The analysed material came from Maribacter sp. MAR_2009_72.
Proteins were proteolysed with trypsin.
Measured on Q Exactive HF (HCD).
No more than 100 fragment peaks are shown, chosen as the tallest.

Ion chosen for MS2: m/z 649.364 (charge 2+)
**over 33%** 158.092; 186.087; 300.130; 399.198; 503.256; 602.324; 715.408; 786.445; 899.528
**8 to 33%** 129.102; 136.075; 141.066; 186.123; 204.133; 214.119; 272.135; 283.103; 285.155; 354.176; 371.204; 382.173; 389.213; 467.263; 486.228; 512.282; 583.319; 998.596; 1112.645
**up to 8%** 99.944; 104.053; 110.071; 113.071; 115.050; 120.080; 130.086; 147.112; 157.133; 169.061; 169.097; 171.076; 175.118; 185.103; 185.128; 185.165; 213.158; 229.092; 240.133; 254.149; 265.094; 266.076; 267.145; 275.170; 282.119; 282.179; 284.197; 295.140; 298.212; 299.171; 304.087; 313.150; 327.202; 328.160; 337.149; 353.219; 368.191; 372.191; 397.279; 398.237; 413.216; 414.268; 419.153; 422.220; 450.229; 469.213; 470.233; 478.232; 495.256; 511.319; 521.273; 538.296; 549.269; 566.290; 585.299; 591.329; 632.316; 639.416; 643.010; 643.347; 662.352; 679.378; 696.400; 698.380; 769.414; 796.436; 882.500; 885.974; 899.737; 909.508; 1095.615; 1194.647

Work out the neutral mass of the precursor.
(m/z − 1.00728) × 2 = 1296.713 Da.

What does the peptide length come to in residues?
The peptide has 13 residues.

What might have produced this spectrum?
NANVIALVNNAGK
ID confidence: 99%

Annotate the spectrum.
129.102 [y1-H2O], 130.086 [y1-NH3], 147.112 [y1], 157.133 [int IA-CO], 158.092 [a2], 169.061 [b2-NH3], 185.128 [int IA], 185.165 [int VI-CO], 186.087 [b2], 186.123 [y2-H2O], 204.133 [y2], 213.158 [int VI], 214.119 [int NV], 229.092 [int NN], 272.135 [a3], 275.170 [y3], 282.119 [b3-H2O], 283.103 [b3-NH3], 284.197 [int VIA], 285.155 [int ANV], 298.212 [int IAL], 300.130 [b3], 327.202 [int NVI], 328.160 [int VNN], 371.204 [y4-H2O], 372.191 [y4-NH3], 382.173 [b4-NH3], 389.213 [y4], 397.279 [int VIAL], 398.237 [int ANVI], 399.198 [b4], 486.228 [y5-NH3], 495.256 [b5-NH3], 503.256 [y5], 512.282 [b5], 566.290 [b6-NH3], 583.319 [b6], 585.299 [y6-NH3], 602.324 [y6], 679.378 [b7-NH3], 696.400 [b7], 698.380 [y7-NH3], 715.408 [y7], 769.414 [y8-NH3], 786.445 [y8], 882.500 [y9-NH3], 899.528 [y9], 909.508 [b9], 998.596 [y10], 1095.615 [y11-NH3], 1112.645 [y11]

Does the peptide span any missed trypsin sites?
No, none.

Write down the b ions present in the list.
b2, b3, b4, b5, b6, b7 and b9.

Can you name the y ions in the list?
y1, y2, y3, y4, y5, y6, y7, y8, y9, y10 and y11.